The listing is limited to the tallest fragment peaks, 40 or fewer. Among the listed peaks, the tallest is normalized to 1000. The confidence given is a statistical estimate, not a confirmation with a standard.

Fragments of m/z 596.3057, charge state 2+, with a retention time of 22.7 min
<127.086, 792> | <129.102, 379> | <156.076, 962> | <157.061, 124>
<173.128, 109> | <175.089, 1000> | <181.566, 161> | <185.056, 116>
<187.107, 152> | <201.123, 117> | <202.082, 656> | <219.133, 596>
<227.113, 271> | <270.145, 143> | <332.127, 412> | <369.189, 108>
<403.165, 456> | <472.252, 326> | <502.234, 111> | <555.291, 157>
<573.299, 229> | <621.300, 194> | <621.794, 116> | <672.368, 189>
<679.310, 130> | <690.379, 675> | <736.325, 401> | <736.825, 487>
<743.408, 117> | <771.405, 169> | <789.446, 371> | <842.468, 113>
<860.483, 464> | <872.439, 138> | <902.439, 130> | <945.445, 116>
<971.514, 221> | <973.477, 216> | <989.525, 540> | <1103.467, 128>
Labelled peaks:
ion	m/z
y2	219.133
y7	690.379
y8	789.446
y9	860.483
y10	989.525
b3	332.127
b4	403.165
b5	502.234
b9	902.439
b10	973.477
y2-H2O	201.123
y7-H2O	672.368
y9-H2O	842.468
y10-H2O	971.514
a2	175.089
Rank 1: AMEAVKQGSATV - 99%
Molecular formula: C49H86N14O18S; Monoisotopic mass: 1190.5965 Da; Backbone bonds with an ion: 6 of 11; Measured neutral mass: 1190.597 Da

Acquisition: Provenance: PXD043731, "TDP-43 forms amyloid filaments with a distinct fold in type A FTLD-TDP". Biological source: Homo sapiens. Proteins were cut into peptides with chymotrypsin. Recorded with HCD fragmentation (instrument: Orbitrap Eclipse).